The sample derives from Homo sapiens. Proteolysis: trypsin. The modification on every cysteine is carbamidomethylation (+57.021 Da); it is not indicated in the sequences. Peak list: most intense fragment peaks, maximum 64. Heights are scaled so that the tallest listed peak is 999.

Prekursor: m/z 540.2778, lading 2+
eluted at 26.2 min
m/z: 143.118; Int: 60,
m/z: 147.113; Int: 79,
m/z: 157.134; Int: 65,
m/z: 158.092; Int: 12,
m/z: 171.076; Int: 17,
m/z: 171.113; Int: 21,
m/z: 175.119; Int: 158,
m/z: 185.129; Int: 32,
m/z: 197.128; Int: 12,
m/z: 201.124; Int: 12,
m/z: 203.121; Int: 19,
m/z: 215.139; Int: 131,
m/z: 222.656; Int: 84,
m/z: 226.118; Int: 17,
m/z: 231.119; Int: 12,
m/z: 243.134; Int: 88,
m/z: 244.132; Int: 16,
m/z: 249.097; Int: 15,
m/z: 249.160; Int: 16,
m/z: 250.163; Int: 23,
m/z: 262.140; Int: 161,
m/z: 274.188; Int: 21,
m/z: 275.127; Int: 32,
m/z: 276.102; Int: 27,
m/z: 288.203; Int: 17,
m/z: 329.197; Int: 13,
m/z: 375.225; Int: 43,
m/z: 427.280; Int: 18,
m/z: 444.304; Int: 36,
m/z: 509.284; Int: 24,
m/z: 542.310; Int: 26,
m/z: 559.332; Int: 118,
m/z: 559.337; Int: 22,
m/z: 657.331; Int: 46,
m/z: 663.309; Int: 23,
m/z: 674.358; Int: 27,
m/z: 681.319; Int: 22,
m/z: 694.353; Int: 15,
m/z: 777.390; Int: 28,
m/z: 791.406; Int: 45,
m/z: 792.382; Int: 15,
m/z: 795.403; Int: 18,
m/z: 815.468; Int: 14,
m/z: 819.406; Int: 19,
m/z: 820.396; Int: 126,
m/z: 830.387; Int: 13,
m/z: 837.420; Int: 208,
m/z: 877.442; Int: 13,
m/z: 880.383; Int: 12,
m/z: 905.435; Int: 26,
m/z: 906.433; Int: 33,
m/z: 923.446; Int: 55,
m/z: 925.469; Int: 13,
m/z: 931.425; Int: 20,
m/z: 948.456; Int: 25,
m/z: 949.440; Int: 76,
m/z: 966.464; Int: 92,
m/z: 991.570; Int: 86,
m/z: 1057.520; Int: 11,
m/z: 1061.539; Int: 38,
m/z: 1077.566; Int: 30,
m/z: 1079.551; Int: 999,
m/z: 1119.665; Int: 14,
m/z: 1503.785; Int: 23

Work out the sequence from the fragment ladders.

The precursor m/z of 540.2778 at charge 2+ translates to a neutral mass of 1078.541 Da.

y series | from C-terminus | start H2O + H+ (19.018):
y1 175.119: +156.101 = R
y3 444.304: +269.185 = a gap that fits L/I + R (order open)
y4 559.332: +115.028 = D
y5 674.358: +115.026 = D
y6 837.420: +163.062 = Y
y7 966.464: +129.044 = E
Going from the last y ion to the whole peptide (MH+): 113.08 = L/I

b series read N-terminus first; origin at a proton (1.007):
b2 243.134: +242.127 = a gap that fits E + L/I, or K + N (order open)
b? 905.435: +662.301 = an unassigned stretch
From the last b ion up to MH+ less water: 156.10 = R

Combined: LEYDD{269.185}R. These steps give only the mass of each gap. I and L are not distinguished.

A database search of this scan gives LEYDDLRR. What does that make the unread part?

269.185 Da is LR, whose residues add up to 269.185.
Whole peptide: calculated 1078.541 Da, measured 1078.541.

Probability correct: 0.99
Fragment annotation:
ion	m/z
y_1+	175.119
y_3+	444.304
y_4+	559.332
y_5+	674.358
y_6+	837.420
y_7+	966.464
b_2+	243.134
b_7+	905.435
y_1-NH3+	158.092
y_3-NH3+	427.280
y_4-NH3+	542.310
y_5-NH3+	657.331
y_6-H2O+	819.406
y_6-NH3+	820.396
y_7-H2O+	948.456
y_7-NH3+	949.440
a_2+	215.139
a_7+	877.442
parent+	1079.551